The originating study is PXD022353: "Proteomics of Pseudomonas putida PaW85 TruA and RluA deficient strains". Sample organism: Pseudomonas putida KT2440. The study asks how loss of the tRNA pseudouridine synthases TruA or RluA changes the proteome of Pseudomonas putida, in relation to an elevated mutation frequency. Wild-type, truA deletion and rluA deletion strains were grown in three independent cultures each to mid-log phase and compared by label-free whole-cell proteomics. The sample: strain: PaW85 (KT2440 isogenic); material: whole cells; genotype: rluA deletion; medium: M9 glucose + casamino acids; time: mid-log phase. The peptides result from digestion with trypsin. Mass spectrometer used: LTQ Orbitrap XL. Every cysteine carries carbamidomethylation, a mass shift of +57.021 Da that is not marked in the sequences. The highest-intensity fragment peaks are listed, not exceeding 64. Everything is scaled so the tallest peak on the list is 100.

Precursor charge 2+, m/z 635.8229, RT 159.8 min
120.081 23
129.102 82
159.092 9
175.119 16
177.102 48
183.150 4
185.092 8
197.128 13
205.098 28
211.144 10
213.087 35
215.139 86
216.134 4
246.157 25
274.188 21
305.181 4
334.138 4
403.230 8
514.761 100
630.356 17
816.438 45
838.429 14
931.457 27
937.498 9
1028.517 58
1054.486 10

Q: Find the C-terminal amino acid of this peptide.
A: Arginine, written R.

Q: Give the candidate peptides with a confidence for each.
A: EIPDWNIEVR
How sure: 0.99

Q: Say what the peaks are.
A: 175.119 = y1; 274.188 = y2; 403.230 = y3; 630.356 = y5; 816.438 = y6; 931.457 = y7; 1028.517 = y8; 514.761 = y8^2+; 215.139 = a2; 183.150 = int(IP-CO); 185.092 = int(PD-CO); 211.144 = int(IP); 213.087 = int(PD); 159.092 = imm(W)

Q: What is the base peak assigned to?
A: The identity of the m/z 514.761 peak is y8^2+: the last 8 residues (PDWNIEVR), charge 2+.

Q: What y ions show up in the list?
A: y1, y2, y3, y5, y6, y7 and y8.